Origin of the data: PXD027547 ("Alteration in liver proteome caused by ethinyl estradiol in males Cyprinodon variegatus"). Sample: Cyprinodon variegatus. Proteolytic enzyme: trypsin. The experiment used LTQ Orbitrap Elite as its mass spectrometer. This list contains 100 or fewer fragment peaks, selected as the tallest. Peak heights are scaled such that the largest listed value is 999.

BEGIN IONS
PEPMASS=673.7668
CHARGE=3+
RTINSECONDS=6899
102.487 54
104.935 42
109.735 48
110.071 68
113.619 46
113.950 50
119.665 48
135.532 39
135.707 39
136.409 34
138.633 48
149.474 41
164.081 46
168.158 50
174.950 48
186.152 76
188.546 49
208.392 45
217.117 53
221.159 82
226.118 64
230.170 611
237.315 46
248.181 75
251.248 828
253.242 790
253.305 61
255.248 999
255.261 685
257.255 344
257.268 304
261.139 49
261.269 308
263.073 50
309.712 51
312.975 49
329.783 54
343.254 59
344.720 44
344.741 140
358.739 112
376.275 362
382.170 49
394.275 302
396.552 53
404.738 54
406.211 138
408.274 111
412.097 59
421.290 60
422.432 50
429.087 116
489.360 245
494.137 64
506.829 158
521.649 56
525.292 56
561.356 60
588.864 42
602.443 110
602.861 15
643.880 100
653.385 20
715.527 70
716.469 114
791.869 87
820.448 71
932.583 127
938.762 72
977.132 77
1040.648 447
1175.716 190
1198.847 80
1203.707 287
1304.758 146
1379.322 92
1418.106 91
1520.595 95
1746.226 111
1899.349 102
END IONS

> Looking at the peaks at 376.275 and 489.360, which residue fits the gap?
The difference is 113.085, which corresponds to leucine or isoleucine (L/I), residue mass 113.084.

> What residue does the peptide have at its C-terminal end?
K, that is, lysine.

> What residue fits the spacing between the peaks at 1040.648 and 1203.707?
Observed difference: 163.059. Matching residue: tyrosine (Y). Residue mass: 163.063.

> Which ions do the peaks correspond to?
{"376.275": "y(1) +K[TMT6plex]", "489.360": "y(2) +I", "602.443": "y(3) +I", "715.527": "y(4) +L", "716.469": "b(2) +[TMT6plex]-EK[TMT6plex]", "358.739": "b(2)^2", "408.274": "b(3)^2 +V", "1040.648": "b(5) +PQ", "1203.707": "b(6) +Y", "1304.758": "b(7) +T", "643.880": "b(7)-H2O^2", "1175.716": "a(6)", "230.170": "tag ion"}

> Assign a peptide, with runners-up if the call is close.
[TMT6plex]-EK[TMT6plex]VPQYTLIIK[TMT6plex]
Reliability: 0.99

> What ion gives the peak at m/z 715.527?
For m/z 715.527, the assignment is y(4): the last 4 residues (LIIK), charge 1+.

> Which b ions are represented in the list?
b2, b3, b5, b6 and b7.

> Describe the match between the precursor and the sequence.
Theoretical m/z = 673.7656, thus error = +1.8 ppm.

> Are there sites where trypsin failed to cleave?
After K2; 1 in total.